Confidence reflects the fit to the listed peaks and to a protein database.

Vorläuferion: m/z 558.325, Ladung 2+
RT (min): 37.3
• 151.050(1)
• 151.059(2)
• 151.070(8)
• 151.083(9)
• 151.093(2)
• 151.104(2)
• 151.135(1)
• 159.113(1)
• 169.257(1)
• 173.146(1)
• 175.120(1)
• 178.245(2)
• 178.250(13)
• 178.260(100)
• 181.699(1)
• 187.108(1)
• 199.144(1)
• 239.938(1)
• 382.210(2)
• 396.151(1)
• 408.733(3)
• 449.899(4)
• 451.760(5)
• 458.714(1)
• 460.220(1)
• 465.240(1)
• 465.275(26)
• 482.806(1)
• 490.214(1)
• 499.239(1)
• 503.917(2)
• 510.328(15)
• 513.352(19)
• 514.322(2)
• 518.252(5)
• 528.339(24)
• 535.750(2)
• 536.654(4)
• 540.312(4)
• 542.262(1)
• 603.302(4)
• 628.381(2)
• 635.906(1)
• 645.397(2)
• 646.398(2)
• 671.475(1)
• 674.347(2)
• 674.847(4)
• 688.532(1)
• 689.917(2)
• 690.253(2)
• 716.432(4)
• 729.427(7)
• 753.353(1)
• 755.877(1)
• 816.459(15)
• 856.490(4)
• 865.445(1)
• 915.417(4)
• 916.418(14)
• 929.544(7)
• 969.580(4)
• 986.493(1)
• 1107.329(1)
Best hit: SVISTDPLKR, 99%
PTMs: none; Monoisotopic mass: 1114.6346 Da; Cleavages seen: 6 of 9; From protein: Fanconi anemia group A protein (FANCA, O15360); Location: 309-318; Species: Homo sapiens; Residues whose order the peaks leave open: S1-V2, P7-K9
Peak annotations:
a2: 159.113
y1: 175.120
b2: 187.108
y7^2+: 408.733
y8^2+: 465.275
y4: 513.352
b6: 603.302
y5: 628.381
y6: 729.427
y7: 816.459
y8: 929.544

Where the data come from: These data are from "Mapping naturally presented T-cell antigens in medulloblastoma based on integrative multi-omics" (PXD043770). Sample from Homo sapiens. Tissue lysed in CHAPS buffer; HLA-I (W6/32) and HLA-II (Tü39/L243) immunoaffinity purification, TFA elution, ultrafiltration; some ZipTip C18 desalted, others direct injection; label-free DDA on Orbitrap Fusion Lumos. The sample: material: brain tumor tissue; clinical group: medulloblastoma; extract: HLA class I immunoprecipitation (W6/32). No protease was added before measurement. Fragmentation was carried out by CID, with Orbitrap Fusion Lumos as the instrument.